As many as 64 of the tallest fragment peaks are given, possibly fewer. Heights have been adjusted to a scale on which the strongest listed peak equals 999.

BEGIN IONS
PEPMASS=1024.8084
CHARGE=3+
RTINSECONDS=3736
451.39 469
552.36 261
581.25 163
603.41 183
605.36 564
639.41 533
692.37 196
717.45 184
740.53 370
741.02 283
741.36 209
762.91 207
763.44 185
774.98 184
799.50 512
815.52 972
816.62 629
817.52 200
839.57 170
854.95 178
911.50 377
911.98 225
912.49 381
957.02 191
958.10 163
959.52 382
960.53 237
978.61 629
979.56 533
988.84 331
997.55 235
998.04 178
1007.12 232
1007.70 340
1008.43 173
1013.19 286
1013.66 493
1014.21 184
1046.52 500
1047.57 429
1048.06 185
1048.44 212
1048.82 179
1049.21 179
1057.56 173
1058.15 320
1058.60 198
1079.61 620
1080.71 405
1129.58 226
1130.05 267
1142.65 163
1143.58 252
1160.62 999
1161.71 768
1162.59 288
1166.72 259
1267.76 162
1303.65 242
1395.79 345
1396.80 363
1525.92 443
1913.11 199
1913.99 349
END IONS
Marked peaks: 451.39 y1 +K[+304.2071], 552.36 y2 +T, 639.41 y3 +S, 799.50 y4 +C[+57.0215], 959.52 y5 +C[+57.0215], 1046.52 y6 +S, 1160.62 y7 +N, 717.45 y9++ +C[+57.0215]I, 774.98 y10++ +D, 839.57 y11++ +E, 997.55 y14++ +STQ, 1048.06 y15++ +T, 1129.58 y16++ +Y, 605.36 b3 +[+304.2071]-GNE, 815.52 b5 +PI, 978.61 b6 +Y, 1079.61 b7 +T, 1166.72 b8 +S, 1267.76 b9 +T, 1395.79 b10 +Q, 762.91 b11++ +E, 957.02 b14++ +DC[+57.0215]I, 1057.56 b16++ +NS, 1142.65 y7-H2O, 1143.58 y7-NH3, 816.62 b5 13C, 1080.71 b7 13C, 1161.71 y7 13C, 1396.80 b10 13C
Peptide candidates:
- [+304.2071]-GNEPIYTSTQEDC[+57.0215]INSC[+57.0215]C[+57.0215]STK[+304.2071] (99%)
Modifications: a TMTpro tag on the N-terminus, carbamidomethylation on C13, carbamidomethylation on C17, carbamidomethylation on C18 and a TMTpro tag on K21
Elemental formula: C113[13C]14H204N30[15N]4O47S3
Monoisotopic mass: 3071.4131 Da
Error: -3.2 ppm
Explained intensity: 55%
Taxon: Macaca mulatta
Precursor neutral mass: 3071.403 Da
Residues whose order the peaks leave open: G1-E3, P4-I5, C13-I14

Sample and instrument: The sample originates from Macaca mulatta. The sample: run type: fraction series; material: seminal fluid; mixed conditions: pre-THC, moderate THC, heavy THC and post-discontinuation samples plus pooled reference. Proteins were cut into peptides with trypsin. For these measurements the instrument was Orbitrap Fusion. Fragment masses are of low resolution, good to about 0.5 m/z.